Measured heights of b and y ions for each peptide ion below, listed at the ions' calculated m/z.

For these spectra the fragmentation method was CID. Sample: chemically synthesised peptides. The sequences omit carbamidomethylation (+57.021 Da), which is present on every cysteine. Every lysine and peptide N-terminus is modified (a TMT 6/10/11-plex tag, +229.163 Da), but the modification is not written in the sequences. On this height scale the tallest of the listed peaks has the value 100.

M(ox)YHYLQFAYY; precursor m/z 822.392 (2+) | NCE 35
650.323/100 b8²⁺
731.855/50 b9²⁺
614.805/49 b7²⁺
541.271/30 b6²⁺
953.475/10 b5
1081.534/8 b6
677.328/4 b3
840.391/4 b4
477.241/3 b5²⁺
345.145/2 y2
563.250/2 y4
691.309/2 y5
804.393/2 y6
1299.639/2 b8
540.269/1 b2
1228.602/1 b7

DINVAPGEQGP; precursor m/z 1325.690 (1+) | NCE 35
742.430/100 b5
671.393/39 b4
1153.605/31 b9
572.324/27 b3
1025.547/27 b8
1210.627/26 b10
584.267/19 y6
655.305/9 y7
458.281/5 b2
896.504/4 b7
839.482/3 b6
430.193/2 y4
868.416/1 y9

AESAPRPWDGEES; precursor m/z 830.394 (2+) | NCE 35
620.320/100 b9²⁺
777.873/23 b12²⁺
713.352/8 b11²⁺
588.319/7 b4
430.250/5 b2
1072.469/5 y9
1230.539/5 y11
517.282/3 b3
572.257/3 y10²⁺
819.316/3 y7
841.473/3 b6
1359.581/3 y12
301.207/2 b1
421.157/2 y4
562.806/2 b8²⁺
1143.506/2 y10
648.830/1 b10²⁺

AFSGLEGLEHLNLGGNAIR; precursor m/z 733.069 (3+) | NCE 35
814.453/100 y8
635.835/75 b10²⁺
927.537/71 y9
692.377/68 b11²⁺
587.326/63 y6
1133.604/56 b9
749.399/54 b12²⁺
805.941/42 b13²⁺
834.456/40 b6
532.802/39 y10²⁺
700.410/35 y7
682.376/30 y13²⁺
891.477/30 b7
955.502/24 b17²⁺
705.413/22 b5
1004.561/21 b8
1064.596/19 y10
1012.044/17 b18²⁺
597.323/11 y11²⁺
530.305/10 y5
592.329/8 b4
919.984/8 b16²⁺
653.865/7 y12²⁺
949.000/6 y18²⁺
1193.639/6 y11
448.276/5 b2
473.283/5 y4
535.308/5 b3
862.962/4 b15²⁺
301.207/2 b1
359.240/2 y3
746.897/2 y14²⁺
875.466/2 y17²⁺
1363.744/2 y13
288.203/1 y2
1270.663/1 b10

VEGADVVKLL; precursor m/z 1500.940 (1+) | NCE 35
1256.761/100 b8
1369.846/84 b9
800.435/41 b6
701.512/40 y4
899.504/23 b7
1043.666/18 y8
1172.709/14 y9
602.444/10 y3
915.608/4 y6
458.281/2 b2
586.340/2 b4
986.645/2 y7
515.303/1 b3

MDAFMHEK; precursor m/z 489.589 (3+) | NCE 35
505.318/100 y2
321.692/77 y3²⁺
825.384/63 b5
376.276/59 y1
694.343/49 b4
476.238/42 b2
642.377/39 y3
496.265/28 y6²⁺
546.246/28 b7²⁺
481.725/20 b6²⁺
547.275/20 b3
387.212/11 y4²⁺
460.747/5 y5²⁺
773.418/3 y4
361.211/1 b1

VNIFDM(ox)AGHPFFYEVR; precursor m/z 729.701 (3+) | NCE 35
957.483/100 y7
615.811/34 b9²⁺
274.187/15 y2
818.461/15 b5
685.322/9 y11²⁺
1093.555/9 b8
1094.542/8 y8
703.434/6 b4
479.245/4 y7²⁺
556.366/4 b3
713.362/4 y5
860.430/4 y6
1006.993/4 b15²⁺
1036.533/4 b7
1230.614/4 b9
547.775/2 y8²⁺
566.293/2 y4
811.405/2 b12²⁺
892.937/2 b13²⁺
929.933/2 y15²⁺
1151.563/2 y9

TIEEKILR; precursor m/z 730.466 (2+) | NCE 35
643.410/100 b7²⁺
702.387/89 b4
758.545/75 y4
573.345/74 b3
887.588/68 y5
1285.813/65 b7
586.868/47 b6²⁺
1129.714/45 y7
1016.630/42 y6
530.326/41 b5²⁺
444.302/39 b2
331.218/27 b1
1172.729/25 b6
1059.645/14 b5
565.361/10 y7²⁺
379.776/8 y4²⁺
401.287/7 y3
288.203/6 y2
508.819/5 y6²⁺

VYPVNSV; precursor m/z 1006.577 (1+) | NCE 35
492.302/100 b2
329.239/36 b1
678.346/26 y6
688.423/24 b4
515.282/19 y5
802.466/18 b5
889.498/13 b6
589.355/7 b3
319.161/1 y3
418.230/1 y4